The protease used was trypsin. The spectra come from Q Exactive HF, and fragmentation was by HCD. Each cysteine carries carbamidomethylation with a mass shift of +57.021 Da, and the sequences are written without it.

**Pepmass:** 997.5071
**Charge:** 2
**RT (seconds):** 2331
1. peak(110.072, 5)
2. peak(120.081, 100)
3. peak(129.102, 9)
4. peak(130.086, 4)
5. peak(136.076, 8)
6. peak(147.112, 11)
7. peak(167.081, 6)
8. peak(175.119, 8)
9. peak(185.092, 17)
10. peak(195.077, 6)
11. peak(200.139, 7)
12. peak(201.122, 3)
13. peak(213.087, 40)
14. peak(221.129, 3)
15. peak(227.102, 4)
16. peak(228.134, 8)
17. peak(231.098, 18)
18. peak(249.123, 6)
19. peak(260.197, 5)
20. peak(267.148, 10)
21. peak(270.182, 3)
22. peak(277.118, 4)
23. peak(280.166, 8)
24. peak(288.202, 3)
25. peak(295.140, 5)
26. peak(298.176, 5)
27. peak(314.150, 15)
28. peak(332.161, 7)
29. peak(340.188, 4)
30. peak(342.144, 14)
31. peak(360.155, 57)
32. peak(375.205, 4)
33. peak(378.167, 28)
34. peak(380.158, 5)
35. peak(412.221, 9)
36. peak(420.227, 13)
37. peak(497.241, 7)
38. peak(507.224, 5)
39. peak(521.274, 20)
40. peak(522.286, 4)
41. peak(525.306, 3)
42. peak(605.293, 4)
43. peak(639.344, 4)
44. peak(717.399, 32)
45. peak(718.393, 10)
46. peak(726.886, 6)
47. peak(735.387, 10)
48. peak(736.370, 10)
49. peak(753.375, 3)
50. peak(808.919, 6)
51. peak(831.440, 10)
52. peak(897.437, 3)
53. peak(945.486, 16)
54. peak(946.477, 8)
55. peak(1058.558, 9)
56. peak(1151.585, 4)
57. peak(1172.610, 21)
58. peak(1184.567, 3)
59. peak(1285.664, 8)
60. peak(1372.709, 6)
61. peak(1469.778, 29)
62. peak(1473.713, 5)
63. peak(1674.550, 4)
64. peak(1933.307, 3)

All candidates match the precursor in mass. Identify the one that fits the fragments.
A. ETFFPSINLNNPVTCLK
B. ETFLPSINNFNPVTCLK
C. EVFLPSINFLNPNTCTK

(A)
b and y ion matches: 16 for A, 10 for B and 2 for C.

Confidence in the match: very strong
Explained peaks:
120.08  imm. F
129.10  y1-H2O
130.09  y1-NH3
147.11  y1
167.08  PS-H2O internal
185.09  PS internal
200.14  IN-CO internal
201.12  SI internal
213.09  b2-H2O
221.13  TF-CO internal
228.13  IN internal
231.10  b2
249.12  TF internal
260.20  y2
280.17  PSI-H2O internal
298.18  PSI internal
314.15  FPS-H2O internal
332.16  FPS internal
360.16  b3-H2O
378.17  b3
412.22  PSIN internal
420.23  y3
507.22  b4-H2O
521.27  y4
525.31  PSINL internal
639.34  PSINLN internal
717.40  y6
726.89  y13-NH3 2+
735.39  y13 2+
808.92  y14 2+
831.44  y7
945.49  y8
1058.56  y9
1172.61  y10
1372.71  y12
1469.78  y13
1473.71  b13